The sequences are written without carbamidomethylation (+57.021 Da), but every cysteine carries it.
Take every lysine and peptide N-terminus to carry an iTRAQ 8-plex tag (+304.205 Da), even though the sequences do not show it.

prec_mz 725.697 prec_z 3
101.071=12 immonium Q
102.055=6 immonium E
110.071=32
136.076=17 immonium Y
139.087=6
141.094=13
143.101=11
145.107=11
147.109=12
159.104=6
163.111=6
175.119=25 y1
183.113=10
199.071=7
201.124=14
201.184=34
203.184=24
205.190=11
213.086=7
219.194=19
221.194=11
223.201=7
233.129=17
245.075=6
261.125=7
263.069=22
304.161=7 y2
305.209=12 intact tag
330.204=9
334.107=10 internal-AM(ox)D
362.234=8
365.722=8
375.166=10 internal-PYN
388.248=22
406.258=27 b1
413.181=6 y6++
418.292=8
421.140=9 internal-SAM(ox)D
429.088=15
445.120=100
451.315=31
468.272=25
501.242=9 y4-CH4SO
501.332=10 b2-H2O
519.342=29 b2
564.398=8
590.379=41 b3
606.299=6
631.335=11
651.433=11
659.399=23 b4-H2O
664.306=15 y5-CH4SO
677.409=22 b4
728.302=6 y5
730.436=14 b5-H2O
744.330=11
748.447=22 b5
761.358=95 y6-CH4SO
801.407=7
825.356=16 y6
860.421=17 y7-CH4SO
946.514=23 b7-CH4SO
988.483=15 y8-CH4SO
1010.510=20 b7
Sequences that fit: {"TLASAM(ox)DIQVPYNM(ox)ER": "almost certain"}
Mods: oxidation on M6 and oxidation on M14
Chemical formula: C85[13C]7H151N24[15N]O31S2
Intensity explained: 47%
Backbone bonds with an ion: 10 of 15
Protein match: Threonine synthase-like 2 (Thnsl2, Q5M7T9)
Protein positions: 309-324
Stretches of unproven order: M6-D7, I8-V10, Y12-M14

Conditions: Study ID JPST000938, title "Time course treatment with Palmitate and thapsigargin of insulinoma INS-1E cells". Sample origin: Rattus rattus. Digestion protease: trypsin. These are HCD spectra acquired on LTQ Orbitrap Velos.